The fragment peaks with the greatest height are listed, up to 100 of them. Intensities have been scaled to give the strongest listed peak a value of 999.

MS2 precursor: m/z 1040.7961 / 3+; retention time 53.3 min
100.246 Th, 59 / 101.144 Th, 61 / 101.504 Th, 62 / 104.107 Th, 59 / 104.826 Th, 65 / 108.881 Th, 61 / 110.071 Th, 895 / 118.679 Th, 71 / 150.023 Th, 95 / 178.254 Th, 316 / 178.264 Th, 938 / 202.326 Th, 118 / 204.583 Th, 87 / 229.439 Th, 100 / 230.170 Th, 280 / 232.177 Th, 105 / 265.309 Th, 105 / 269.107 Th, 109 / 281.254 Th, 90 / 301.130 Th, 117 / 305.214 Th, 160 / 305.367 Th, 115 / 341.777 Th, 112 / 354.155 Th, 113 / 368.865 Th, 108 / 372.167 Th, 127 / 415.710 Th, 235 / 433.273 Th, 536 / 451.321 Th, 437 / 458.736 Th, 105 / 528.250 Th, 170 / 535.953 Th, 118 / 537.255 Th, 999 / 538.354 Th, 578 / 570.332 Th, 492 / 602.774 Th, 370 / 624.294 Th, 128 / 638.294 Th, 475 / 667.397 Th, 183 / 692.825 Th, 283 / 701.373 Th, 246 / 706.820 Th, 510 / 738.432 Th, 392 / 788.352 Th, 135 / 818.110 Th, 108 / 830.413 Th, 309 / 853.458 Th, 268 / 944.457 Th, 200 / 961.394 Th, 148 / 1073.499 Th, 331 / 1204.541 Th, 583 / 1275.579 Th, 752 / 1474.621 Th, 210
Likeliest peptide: (+304.21)-QHMENEMAHYAC(+57.02)DC(+57.02)WDAESK(+304.21)
Est. probability: 99%
Modified residues: a TMTpro tag on the N-terminus, carbamidomethylation on C12, carbamidomethylation on C14 and a TMTpro tag on K20; Elemental formula: C118[13C]14H196N32[15N]4O43S4; Precursor error: +5.6 ppm; Share of listed intensity explained: 72%; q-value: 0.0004; From protein: Glycine--tRNA ligase (Gars1, Q9CZD3); Precursor neutral mass: 3119.366 Da
Assigned peaks:
  110.071 H immonium
  269.107 internal HM
  301.130 internal HY
  305.214 tag ion
  372.167 internal AHY
  415.710 b4^2
  433.273 b1
  451.321 y1
  528.250 b6-18^2
  537.255 b6^2
  538.354 y2
  570.332 b2
  602.774 b7^2
  638.294 b8^2
  667.397 y3
  701.373 b3
  706.820 b9^2
  738.432 y4
  788.352 b10^2
  830.413 b4
  853.458 y5
  944.457 b5
  961.394 b13^2
  1073.499 b6
  1204.541 b7
  1275.579 b8
  1474.621 y9

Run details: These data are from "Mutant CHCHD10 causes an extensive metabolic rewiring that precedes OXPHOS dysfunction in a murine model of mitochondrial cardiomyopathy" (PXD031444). The sample analysed here came from Mus musculus. Sample details: material: heart. Proteins were subjected to digestion with trypsin. Acquired on Orbitrap Fusion Lumos with HCD.